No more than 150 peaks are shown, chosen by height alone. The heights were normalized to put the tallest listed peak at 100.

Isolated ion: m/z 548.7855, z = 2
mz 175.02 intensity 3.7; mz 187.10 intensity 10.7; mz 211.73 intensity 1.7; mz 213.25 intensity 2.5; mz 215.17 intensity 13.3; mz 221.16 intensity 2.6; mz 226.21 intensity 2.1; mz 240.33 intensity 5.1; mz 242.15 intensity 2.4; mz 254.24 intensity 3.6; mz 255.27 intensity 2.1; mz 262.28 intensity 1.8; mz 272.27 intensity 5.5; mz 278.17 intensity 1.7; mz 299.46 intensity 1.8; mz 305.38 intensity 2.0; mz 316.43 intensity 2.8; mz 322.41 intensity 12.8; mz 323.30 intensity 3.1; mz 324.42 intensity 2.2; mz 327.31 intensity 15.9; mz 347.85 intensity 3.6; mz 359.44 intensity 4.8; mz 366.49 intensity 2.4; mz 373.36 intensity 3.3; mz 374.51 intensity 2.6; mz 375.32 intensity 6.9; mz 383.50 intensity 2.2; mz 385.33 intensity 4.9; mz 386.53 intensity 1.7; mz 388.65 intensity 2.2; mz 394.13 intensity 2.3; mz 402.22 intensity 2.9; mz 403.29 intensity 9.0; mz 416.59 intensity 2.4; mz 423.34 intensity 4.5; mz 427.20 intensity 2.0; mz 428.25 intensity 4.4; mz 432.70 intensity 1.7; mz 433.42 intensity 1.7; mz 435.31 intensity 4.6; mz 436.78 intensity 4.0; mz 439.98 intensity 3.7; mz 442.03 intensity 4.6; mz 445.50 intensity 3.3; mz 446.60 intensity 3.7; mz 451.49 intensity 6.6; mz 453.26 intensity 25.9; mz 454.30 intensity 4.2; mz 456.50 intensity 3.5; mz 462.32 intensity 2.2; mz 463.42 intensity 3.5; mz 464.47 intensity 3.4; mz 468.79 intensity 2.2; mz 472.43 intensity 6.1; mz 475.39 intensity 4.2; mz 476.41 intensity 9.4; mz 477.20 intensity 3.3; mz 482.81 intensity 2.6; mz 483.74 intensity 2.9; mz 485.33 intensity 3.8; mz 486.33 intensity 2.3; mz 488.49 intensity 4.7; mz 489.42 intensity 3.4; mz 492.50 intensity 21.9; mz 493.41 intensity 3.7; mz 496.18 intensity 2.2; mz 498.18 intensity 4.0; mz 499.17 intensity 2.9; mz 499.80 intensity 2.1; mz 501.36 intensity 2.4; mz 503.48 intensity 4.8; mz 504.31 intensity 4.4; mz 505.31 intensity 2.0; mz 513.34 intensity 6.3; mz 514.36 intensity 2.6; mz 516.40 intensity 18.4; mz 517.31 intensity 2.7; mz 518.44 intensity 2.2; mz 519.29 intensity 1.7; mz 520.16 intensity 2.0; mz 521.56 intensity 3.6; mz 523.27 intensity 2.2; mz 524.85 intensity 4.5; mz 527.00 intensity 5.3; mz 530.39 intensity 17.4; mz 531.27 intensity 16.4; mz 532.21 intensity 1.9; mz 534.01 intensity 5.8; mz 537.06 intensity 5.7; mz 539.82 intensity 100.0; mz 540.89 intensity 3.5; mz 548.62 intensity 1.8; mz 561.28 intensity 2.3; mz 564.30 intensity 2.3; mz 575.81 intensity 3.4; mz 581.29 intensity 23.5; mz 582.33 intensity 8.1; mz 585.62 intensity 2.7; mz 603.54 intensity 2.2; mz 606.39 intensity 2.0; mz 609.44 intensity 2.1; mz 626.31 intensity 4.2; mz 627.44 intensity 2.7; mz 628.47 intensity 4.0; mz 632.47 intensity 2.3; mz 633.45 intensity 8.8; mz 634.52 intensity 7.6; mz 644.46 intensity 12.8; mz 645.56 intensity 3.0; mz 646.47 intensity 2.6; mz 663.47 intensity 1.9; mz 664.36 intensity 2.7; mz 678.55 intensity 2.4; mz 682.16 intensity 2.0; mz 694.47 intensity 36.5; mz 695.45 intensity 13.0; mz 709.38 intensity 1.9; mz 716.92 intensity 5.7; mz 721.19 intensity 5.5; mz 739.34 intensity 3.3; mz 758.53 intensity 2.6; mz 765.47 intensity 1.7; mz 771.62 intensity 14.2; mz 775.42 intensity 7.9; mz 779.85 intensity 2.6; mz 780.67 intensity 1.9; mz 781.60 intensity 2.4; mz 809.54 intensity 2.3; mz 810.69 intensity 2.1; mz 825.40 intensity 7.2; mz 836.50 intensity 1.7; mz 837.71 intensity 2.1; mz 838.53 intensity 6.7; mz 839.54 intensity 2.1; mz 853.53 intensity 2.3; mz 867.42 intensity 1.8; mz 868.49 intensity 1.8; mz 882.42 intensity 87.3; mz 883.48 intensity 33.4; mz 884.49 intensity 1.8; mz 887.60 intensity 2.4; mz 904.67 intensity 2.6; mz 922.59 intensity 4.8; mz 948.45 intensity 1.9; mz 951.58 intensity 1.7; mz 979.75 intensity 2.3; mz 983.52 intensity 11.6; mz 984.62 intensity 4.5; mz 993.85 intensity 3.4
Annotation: 322.41 y2 | 453.26 y3 | 581.29 y4 | 694.47 y5 | 825.40 y6 | 882.42 y7 | 983.52 y8 | 492.50 y8^2 | 215.17 b2 | 272.27 b3 | 403.29 b4 | 516.40 b5 | 644.46 b6 | 775.42 b7 | 564.30 y4-17 | 254.24 b3-18 | 187.10 a2 | 539.82 precursor-18^2 | 454.30 y3 M+1 | 517.31 b5 M+1 | 582.33 y4 M+1 | 645.56 b6 M+1 | 695.45 y5 M+1 | 883.48 y7 M+1 | 984.62 y8 M+1
Peptide candidates:
- ITGMLQMFR (99%)
Mods: none
Molecular formula: C48H81N13O12S2
Calculated mass: 1095.5569 Da
Precursor mass error: -0.4 ppm
Precursor neutral mass: 1095.556 Da

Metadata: The study covers Bathymodiolus thermophilus and Bathymodiolus azoricus. Sample details: material: gill tissue. Protease used: trypsin. Fragment m/z values are accurate only to about 0.5.